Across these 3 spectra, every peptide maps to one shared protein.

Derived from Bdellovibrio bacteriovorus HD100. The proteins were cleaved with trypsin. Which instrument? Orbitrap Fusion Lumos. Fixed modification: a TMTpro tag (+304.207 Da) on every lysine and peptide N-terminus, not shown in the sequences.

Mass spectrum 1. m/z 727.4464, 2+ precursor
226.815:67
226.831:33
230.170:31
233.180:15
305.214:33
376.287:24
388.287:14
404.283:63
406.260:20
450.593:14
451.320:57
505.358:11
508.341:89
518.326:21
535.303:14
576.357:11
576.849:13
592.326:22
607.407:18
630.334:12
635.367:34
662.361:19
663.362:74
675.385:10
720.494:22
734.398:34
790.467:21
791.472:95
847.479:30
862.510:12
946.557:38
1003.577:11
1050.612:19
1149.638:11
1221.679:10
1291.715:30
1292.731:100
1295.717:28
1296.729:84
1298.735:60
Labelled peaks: 451.320 (y1), 508.341 (y2), 607.407 (y3), 720.494 (y4), 1050.612 (y7), 404.283 (b1), 518.326 (b2), 734.398 (b4), 847.479 (b5), 946.557 (b6), 1003.577 (b7), 376.287 (a1), 305.214 (tag ion)
Putative peptide: VNSELVGK 99%
Likely interfering peptide: TEGAPWGK, charge 2, m/z 727.42; its peaks: 535.303 (b2), 592.326 (b3), 663.362 (b4), 791.472 (y4), 862.510 (y5)

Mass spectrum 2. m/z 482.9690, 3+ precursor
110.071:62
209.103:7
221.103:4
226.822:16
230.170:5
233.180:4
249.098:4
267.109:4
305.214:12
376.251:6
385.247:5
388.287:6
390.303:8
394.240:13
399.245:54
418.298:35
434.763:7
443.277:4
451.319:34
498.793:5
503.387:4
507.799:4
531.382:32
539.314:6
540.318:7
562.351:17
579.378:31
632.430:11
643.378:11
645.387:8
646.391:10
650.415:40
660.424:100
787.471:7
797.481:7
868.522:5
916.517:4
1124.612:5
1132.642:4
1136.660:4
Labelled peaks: 451.319 (y1), 579.378 (y2), 650.415 (y3), 787.471 (y4), 394.240 (y4^2), 916.517 (y5), 418.298 (b1), 531.382 (b2), 660.424 (b3), 797.481 (b4), 399.245 (b4^2), 868.522 (b5), 434.763 (b5^2), 498.793 (b6^2), 562.351 (y2-NH3), 390.303 (a1), 503.387 (a2), 632.430 (a3), 209.103 (int HA), 249.098 (int EH-H2O), 267.109 (int EH), 110.071 (imm. H), 305.214 (tag ion)
Putative peptide: LIEHAQK 99%

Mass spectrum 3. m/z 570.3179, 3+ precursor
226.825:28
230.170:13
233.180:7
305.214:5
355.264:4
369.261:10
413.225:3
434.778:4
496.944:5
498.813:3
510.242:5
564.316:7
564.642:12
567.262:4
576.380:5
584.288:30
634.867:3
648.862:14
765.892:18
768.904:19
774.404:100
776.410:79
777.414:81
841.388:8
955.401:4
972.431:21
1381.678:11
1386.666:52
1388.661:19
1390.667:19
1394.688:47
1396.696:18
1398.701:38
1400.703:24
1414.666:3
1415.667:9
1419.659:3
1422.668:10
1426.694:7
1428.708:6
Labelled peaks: 413.225 (y3), 584.288 (y5), 841.388 (y7), 972.431 (y8), 369.261 (b1^2), 434.778 (b2^2), 498.813 (b3^2), 648.862 (b6^2), 510.242 (y4-NH3), 567.262 (y5-NH3), 955.401 (y8-NH3), 564.316 (precursor-H2O^3), 564.642 (precursor-NH3^3), 305.214 (tag ion)
Putative peptide: KMQEGNHTR 99%

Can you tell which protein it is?
Methionine--tRNA ligase (metG, Q6MMA3).

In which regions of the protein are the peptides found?
KMQEGNHTR (112-120), VNSELVGK (378-385), LIEHAQK (415-421).

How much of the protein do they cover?
Coverage 3% (24/687 residues).